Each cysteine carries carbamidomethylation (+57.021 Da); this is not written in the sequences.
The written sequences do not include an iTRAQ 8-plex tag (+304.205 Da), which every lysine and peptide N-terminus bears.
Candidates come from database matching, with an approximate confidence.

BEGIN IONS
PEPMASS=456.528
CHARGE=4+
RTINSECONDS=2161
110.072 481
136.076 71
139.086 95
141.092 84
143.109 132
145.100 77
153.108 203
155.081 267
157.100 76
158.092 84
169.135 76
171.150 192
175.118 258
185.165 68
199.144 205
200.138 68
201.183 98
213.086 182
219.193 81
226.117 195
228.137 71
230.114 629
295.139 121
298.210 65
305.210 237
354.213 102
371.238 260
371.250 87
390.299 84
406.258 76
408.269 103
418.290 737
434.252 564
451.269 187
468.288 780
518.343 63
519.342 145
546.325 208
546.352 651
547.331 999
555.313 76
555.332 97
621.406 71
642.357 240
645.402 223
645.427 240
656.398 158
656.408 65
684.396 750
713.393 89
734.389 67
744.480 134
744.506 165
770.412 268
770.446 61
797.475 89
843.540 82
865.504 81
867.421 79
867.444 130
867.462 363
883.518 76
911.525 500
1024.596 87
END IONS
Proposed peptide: IQVVVLPGASSPPVR - almost certain
Modified residues: only the fixed ones | Monoisotopic mass: 1822.0983 Da | Backbone bonds with an ion: 13 of 14 | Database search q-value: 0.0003 | Source protein: Heparan sulfate proteoglycan 2 (HSPG2, A0ABI8AJX6) | Protein positions: 2055-2069 | Protein's organism: Felis catus | Precursor neutral mass: 1822.083 Da | Residues the ladder does not order: P13-V14
Assigned peaks:
y1-17: 158.092
y1: 175.118
internal-PGA: 226.117
internal-VVV: 298.210
tag ion: 305.210
y3-17: 354.213
y3: 371.238
a1: 390.299
b1: 418.290
y4-17: 451.269
y4: 468.288
b2: 546.352
y5: 555.332
y6: 642.357
b3: 645.427
y7: 713.393
b4: 744.480
y8: 770.412
b5: 843.540
y9: 867.462

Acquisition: Biological source: Felis catus. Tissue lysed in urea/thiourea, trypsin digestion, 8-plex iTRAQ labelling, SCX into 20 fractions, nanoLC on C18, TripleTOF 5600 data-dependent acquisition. Conditions of this sample: time: 7 days post-infection. Proteolysis was carried out with trypsin. Data acquired on TripleTOF 5600.